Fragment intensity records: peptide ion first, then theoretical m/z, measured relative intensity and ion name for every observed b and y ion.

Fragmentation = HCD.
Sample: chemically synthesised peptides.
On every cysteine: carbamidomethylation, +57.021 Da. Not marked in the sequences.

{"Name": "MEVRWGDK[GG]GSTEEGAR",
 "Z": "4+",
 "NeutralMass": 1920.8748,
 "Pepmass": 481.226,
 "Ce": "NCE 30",
 "peakList": [[175.119, 320, "y1"], [246.156, 100, "y2"], [261.090, 310, "b2"], [303.178, 790, "y3"], [432.220, 1000, "y4"], [516.260, 130, "b4"], [524.755, 70, "y9 2+"], [554.605, 150, "y14 3+"], [561.263, 560, "y5"], [597.619, 110, "y15 3+"], [662.310, 380, "y6"], [749.342, 210, "y7"], [759.361, 70, "b6"], [781.869, 80, "y13 2+"], [806.364, 290, "y8"], [874.388, 90, "b7"]]}

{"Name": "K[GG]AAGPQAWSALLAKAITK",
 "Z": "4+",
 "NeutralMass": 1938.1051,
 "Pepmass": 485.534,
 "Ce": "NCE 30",
 "peakList": [[147.113, 160, "y1"], [211.143, 80, "y6 3+"], [221.624, 30, "b4 2+"], [248.160, 150, "y2"], [270.150, 90, "b5 2+"], [314.182, 130, "b2"], [316.211, 30, "y6 2+"], [334.180, 260, "b6 2+"], [369.698, 60, "b7 2+"], [372.753, 70, "y7 2+"], [385.219, 200, "b3"], [401.248, 50, "y11 3+"], [429.295, 80, "y8 2+"], [432.282, 110, "y4"], [442.241, 1000, "b4"], [464.813, 180, "y9 2+"], [499.964, 70, "y14 3+"], [508.329, 770, "y10 2+"], [539.294, 200, "b5"], [560.377, 150, "y5"], [601.369, 700, "y11 2+"], [631.414, 390, "y6"], [636.887, 750, "y12 2+"], [667.352, 340, "b6"], [700.917, 60, "y13 2+"], [738.389, 310, "b7"], [744.498, 370, "y7"], [857.582, 170, "y8"], [928.619, 150, "y9"], [1015.651, 270, "y10"], [1201.730, 30, "y11"]]}

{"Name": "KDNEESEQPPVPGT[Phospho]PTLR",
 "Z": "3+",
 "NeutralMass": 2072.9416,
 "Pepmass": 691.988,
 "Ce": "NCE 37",
 "peakList": [[175.119, 240, "y1"], [288.203, 300, "y2"], [411.199, 80, "y7 2+"], [486.303, 70, "y4"], [529.225, 60, "b9 2+"], [616.257, 220, "b5"], [703.289, 130, "b6"], [821.392, 480, "y7"], [832.332, 290, "b7"], [960.391, 1000, "b8"]]}

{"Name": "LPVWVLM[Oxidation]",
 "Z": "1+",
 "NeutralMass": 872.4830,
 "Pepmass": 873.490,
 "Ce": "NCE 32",
 "peakList": [[166.053, 260, "y1"], [211.144, 290, "b2"], [279.137, 640, "y2"], [310.213, 610, "b3"], [378.206, 110, "y3"], [496.292, 910, "b4"], [564.285, 240, "y4"], [595.360, 1000, "b5"], [708.444, 200, "b6"], [760.406, 130, "y6"]]}

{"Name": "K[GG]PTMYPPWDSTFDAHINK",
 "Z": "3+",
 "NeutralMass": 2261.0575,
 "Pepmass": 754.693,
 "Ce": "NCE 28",
 "peakList": [[147.113, 130, "y1"], [261.156, 260, "y2"], [340.198, 150, "b2"], [374.240, 100, "y3"], [416.705, 230, "b6 2+"], [422.719, 70, "y7 2+"], [441.246, 50, "b3"], [465.231, 180, "b7 2+"], [511.299, 90, "y4"], [516.759, 80, "y9 2+"], [558.271, 70, "b8 2+"], [572.286, 150, "b4"], [574.273, 40, "y10 2+"], [582.336, 150, "y5"], [615.784, 90, "b9 2+"], [659.300, 110, "b10 2+"], [697.363, 220, "y6"], [715.839, 80, "y12 2+"], [735.349, 1000, "b5"], [764.365, 590, "y13 2+"], [832.402, 130, "b6"], [844.431, 250, "y7"], [845.897, 80, "y14 2+"], [876.390, 160, "b14 2+"], [944.920, 60, "b15 2+"], [945.479, 210, "y8"], [1001.462, 70, "b16 2+"], [1010.467, 60, "y17 2+"], [1032.511, 300, "y9"], [1147.538, 400, "y10"], [1230.561, 50, "b9"], [1333.617, 110, "y11"], [1430.670, 120, "y12"]]}

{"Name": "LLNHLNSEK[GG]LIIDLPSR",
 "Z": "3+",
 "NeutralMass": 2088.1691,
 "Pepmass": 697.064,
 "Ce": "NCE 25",
 "peakList": [[227.175, 110, "b2"], [359.204, 180, "y3"], [472.288, 300, "y4"], [582.312, 290, "b9 2+"], [584.856, 50, "y9 2+"], [587.315, 460, "y5"], [591.361, 70, "b5"], [638.854, 560, "b10 2+"], [695.396, 520, "b11 2+"], [700.399, 1000, "y6"], [705.404, 130, "b6"], [751.938, 120, "b12 2+"], [792.436, 80, "b7"], [809.452, 130, "b13 2+"], [813.483, 570, "y7"], [865.994, 80, "b14 2+"], [874.986, 50, "y14 2+"], [921.479, 250, "b8"], [926.567, 200, "y8"], [932.008, 60, "y15 2+"], [988.550, 70, "y16 2+"], [1163.617, 80, "b9"], [1276.701, 80, "b10"]]}

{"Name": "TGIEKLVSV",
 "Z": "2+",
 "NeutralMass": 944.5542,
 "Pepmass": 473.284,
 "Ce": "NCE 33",
 "peakList": [[118.086, 440, "y1"], [159.076, 350, "b2"], [205.118, 1000, "y2"], [272.160, 150, "b3"], [304.187, 30, "y3"], [371.229, 330, "b7 2+"], [394.250, 30, "y7 2+"], [401.203, 170, "b4"], [414.745, 10, "b8 2+"], [417.271, 30, "y4"], [529.298, 130, "b5"], [545.366, 200, "y5"], [642.382, 460, "b6"], [674.408, 360, "y6"], [741.451, 220, "b7"], [787.492, 60, "y7"], [828.483, 90, "b8"], [844.514, 80, "y8"]]}

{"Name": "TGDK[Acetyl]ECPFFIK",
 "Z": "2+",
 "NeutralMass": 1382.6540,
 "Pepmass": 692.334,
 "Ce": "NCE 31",
 "peakList": [[147.113, 530, "y1"], [159.076, 200, "b2"], [260.197, 470, "y2"], [274.103, 180, "b3"], [367.145, 20, "b6 2+"], [407.265, 450, "y3"], [415.671, 20, "b7 2+"], [444.209, 280, "b4"], [489.205, 20, "b8 2+"], [554.334, 120, "y4"], [555.786, 250, "y8 2+"], [573.251, 200, "b5"], [613.300, 50, "y9 2+"], [641.810, 40, "y10 2+"], [651.386, 1000, "y5"], [733.282, 200, "b6"], [811.417, 960, "y6"], [830.335, 30, "b7"], [940.460, 990, "y7"], [977.403, 130, "b8"], [1110.565, 290, "y8"], [1124.472, 100, "b9"], [1225.592, 190, "y9"], [1237.556, 30, "b10"], [1282.614, 110, "y10"]]}

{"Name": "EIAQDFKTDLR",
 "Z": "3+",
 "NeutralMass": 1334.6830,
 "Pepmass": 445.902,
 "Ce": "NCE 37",
 "peakList": [[175.119, 130, "y1"], [288.203, 1000, "y2"], [316.690, 60, "y5 2+"], [390.224, 60, "y6 2+"], [403.230, 70, "y3"], [447.738, 30, "y7 2+"], [504.278, 210, "y4"], [547.285, 30, "y9 2+"], [632.373, 110, "y5"], [779.441, 80, "y6"], [894.468, 100, "y7"]]}

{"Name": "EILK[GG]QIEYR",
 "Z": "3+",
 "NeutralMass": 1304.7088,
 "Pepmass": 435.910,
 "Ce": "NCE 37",
 "peakList": [[175.119, 410, "y1"], [243.134, 130, "b2"], [338.182, 1000, "y2"], [467.225, 840, "y3"], [475.756, 30, "y6 2+"], [580.309, 590, "y4"], [708.367, 440, "y5"], [950.505, 70, "y6"]]}

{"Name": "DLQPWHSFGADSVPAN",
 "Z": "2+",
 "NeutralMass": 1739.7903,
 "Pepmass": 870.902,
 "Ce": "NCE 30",
 "peakList": [[133.061, 60, "y1"], [204.098, 110, "y2"], [229.118, 30, "b2"], [301.151, 1000, "y3"], [357.177, 30, "b3"], [400.219, 20, "y4"], [777.368, 70, "b6"], [864.400, 40, "b7"], [1011.468, 30, "b8"], [1068.490, 20, "b9"], [1139.527, 40, "b10"], [1254.554, 60, "b11"], [1341.586, 90, "b12"], [1440.654, 150, "b13"]]}

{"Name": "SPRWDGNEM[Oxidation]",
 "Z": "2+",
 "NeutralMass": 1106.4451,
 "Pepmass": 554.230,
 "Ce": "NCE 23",
 "peakList": [[166.053, 920, "y1"], [185.092, 20, "b2"], [295.096, 230, "y2"], [341.193, 100, "b3"], [407.186, 30, "b7 2+"], [409.139, 40, "y3"], [466.160, 90, "y4"], [471.707, 180, "b8 2+"], [510.714, 70, "y8 2+"], [527.273, 90, "b4"], [581.187, 50, "y5"], [642.299, 210, "b5"], [699.321, 100, "b6"], [767.266, 60, "y6"], [813.364, 530, "b7"], [923.368, 60, "y7"], [942.406, 1000, "b8"]]}